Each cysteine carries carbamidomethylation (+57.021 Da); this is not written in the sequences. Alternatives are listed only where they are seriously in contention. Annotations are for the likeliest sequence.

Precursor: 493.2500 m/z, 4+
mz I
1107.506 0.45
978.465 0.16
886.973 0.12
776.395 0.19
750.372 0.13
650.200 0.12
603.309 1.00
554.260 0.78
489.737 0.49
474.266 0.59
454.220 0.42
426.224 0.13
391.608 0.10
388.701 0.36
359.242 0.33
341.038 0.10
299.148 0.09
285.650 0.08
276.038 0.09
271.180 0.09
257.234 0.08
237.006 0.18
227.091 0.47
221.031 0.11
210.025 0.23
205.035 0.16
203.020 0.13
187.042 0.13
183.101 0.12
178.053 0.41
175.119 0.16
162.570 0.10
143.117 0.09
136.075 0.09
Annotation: y1 at 175.119; y2-NH3 at 271.180; y3 at 359.242; b7++ at 388.701; b8++ at 454.220; y4 at 474.266; b9++ at 489.737; b10++ at 554.260; y5 at 603.309; y6 at 750.372; b7 at 776.395; b9 at 978.465; b10 at 1107.506
Top hit: GHARPWAMAELFEDALR (prob. 0.99)
Modifications: none
Precursor mass error: +4.1 ppm
Explained intensity: 62%
Species: Caenorhabditis elegans

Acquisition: The origin of the sample is Caenorhabditis elegans. The digestion used trypsin. Acquired on Q Exactive.